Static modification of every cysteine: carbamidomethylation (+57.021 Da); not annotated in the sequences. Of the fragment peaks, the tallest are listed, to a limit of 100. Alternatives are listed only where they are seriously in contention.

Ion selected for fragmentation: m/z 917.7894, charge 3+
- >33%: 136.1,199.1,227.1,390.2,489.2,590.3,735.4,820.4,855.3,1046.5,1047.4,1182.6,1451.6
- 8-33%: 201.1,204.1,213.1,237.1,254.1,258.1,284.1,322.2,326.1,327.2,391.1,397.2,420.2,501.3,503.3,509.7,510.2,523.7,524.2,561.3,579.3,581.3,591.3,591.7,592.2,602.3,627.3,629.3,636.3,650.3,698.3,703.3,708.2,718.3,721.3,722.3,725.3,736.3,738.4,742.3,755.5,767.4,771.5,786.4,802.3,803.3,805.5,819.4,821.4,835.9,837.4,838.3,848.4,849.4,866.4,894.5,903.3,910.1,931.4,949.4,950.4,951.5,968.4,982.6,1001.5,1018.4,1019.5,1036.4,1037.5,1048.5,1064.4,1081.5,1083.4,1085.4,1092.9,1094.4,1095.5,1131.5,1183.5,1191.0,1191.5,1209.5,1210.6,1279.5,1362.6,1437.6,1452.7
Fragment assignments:
y3: 420.2
y5: 650.3
y6: 721.3
y7: 820.4
y9: 1046.5
y9 2+: 523.7
y10: 1209.5
b3: 322.2
b5: 579.3
b6: 636.3
b7: 735.4
b8: 848.4
b10: 1036.4
y6-H2O: 703.3
y10-H2O: 1191.5
b5-H2O: 561.3
b7-NH3: 718.3
y13 2+ or y7-H2O: 802.3
y8-H2O or b9-H2O: 931.4
y8 or b9: 949.4
immonium Y: 136.1
y6 iso1: 722.3
b7 iso1: 736.3
y7 iso1: 821.4
b8 iso1: 849.4
y9 iso1: 1047.4
y10 iso1: 1210.6
Possible peptides:
  ALHQEGVLTSIETYYPEVATECLK: high
Modifications: only the fixed ones; Matched intensity: 33%; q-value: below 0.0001; Measured neutral mass: 2750.346 Da

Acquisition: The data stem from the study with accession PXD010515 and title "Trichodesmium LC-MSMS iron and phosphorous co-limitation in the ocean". Sample source (organism): Trichodesmium erythraeum IMS101. Experimental condition: strain: IMS101. Digested with trypsin. Data acquired on Orbitrap Fusion. Fragment m/z values are accurate only to about 0.5.